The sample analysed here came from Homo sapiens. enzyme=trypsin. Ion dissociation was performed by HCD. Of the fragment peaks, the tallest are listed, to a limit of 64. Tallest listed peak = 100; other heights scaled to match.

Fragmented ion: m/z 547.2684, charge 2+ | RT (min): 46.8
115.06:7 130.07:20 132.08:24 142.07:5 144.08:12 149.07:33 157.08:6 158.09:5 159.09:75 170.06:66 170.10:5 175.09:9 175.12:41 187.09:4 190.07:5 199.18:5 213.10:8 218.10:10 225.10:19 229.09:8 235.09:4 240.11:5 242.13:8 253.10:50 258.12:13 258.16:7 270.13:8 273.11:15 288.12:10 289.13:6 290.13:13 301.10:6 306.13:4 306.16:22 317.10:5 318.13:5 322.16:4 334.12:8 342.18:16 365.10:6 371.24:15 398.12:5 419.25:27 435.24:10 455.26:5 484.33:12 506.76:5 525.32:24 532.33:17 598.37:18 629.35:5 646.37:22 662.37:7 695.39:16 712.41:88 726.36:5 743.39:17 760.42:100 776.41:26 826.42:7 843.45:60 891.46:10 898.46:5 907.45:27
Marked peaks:
158.09 y1-NH3
159.09 imm W
175.12 y1
258.16 y4-NH3^2+
270.13 b2-CH4SO
289.13 y2-NH3
306.13 a2
306.16 y2
334.12 b2
342.18 int. NNL
419.25 y3
455.26 int. NNLL
532.33 y4
629.35 y5-NH3
646.37 y5
743.39 y6-NH3
760.42 y6
843.45 y7-CH4SO
907.45 y7
Peptide matches:
- WM(ox)NNLLMR (confidence 0.99)
Modifications: oxidation on M2
Calculated monoisotopic mass: 1092.5209 Da
Precursor mass error: +1.3 ppm
Backbone bonds with an ion: 7 of 7
Measured neutral mass: 1092.522 Da